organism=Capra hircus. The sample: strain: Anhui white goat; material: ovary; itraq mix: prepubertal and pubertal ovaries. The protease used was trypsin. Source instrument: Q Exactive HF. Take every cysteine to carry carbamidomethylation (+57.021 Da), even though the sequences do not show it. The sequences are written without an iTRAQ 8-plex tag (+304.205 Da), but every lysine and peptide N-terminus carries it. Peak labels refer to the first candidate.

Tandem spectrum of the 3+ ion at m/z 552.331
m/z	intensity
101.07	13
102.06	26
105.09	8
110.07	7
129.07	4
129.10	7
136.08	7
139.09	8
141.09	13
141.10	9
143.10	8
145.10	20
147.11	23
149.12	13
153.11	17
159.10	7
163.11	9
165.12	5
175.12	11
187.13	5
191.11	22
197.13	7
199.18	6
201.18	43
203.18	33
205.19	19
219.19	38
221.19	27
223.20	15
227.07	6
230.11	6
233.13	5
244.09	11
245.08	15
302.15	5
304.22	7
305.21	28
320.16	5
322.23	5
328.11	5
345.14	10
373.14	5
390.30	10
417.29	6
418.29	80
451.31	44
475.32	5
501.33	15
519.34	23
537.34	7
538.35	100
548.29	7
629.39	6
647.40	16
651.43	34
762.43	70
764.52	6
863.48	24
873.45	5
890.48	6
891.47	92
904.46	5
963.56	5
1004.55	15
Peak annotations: 451.31: y1 | 538.35: y2 | 651.43: y3 | 764.52: y4 | 418.29: b1 | 519.34: b2 | 647.40: b3 | 762.43: b4 | 891.47: b5 | 1004.55: b6 | 501.33: b2-H2O | 629.39: b3-H2O | 873.45: b5-H2O | 390.30: a1 | 863.48: a5 | 227.07: internal-DE-H2O | 230.11: internal-TQ | 244.09: internal-QD | 245.08: internal-DE | 345.14: internal-TQD | 101.07: imm(Q) | 102.06: imm(E) | 305.21: whole tag
ID: LTQDEIISK, probability 0.99
Modifications: only the fixed ones
Formula: C59[13C]14H127N17[15N]2O23
Calculated monoisotopic mass: 1653.9763 Da
Bond coverage: 8 of 8
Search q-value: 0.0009
Order not shown by the fragments: none